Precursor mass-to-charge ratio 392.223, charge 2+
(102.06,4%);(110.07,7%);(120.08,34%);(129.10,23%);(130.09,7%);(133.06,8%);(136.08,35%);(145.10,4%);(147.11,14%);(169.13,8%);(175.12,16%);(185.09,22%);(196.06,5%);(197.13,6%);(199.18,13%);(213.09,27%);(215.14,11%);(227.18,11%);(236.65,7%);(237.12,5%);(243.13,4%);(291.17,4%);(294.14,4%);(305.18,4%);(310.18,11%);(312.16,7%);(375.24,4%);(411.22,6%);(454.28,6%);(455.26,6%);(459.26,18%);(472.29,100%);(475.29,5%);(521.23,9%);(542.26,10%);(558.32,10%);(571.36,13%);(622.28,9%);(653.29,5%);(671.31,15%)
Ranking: {"DPVPTVR": "very likely, 90%"}
PTMs: none
Elemental formula: C34H58N10O11
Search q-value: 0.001
Source protein: Cytochrome c oxidase subunit 4 isoform 1, mitochondrial-like (LOC116297861, A0A6P8I3G1)
Precursor neutral mass: 782.431 Da
Termini: one end was not made by the enzyme
Residues whose order the peaks leave open: D1-P2, T5-V6
Ions assigned: 169.13 = internal PV-CO, 175.12 = y1, 185.09 = a2, 197.13 = internal PV, 213.09 = b2, 236.65 = y4++, 294.14 = b3-H2O, 312.16 = b3, 375.24 = y3, 454.28 = y4-H2O, 455.26 = y4-NH3, 472.29 = y4, 571.36 = y5

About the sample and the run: Sample organism: Actinia fragacea. The protease here was trypsin. Instrument = Q Exactive HF; fragmentation = HCD.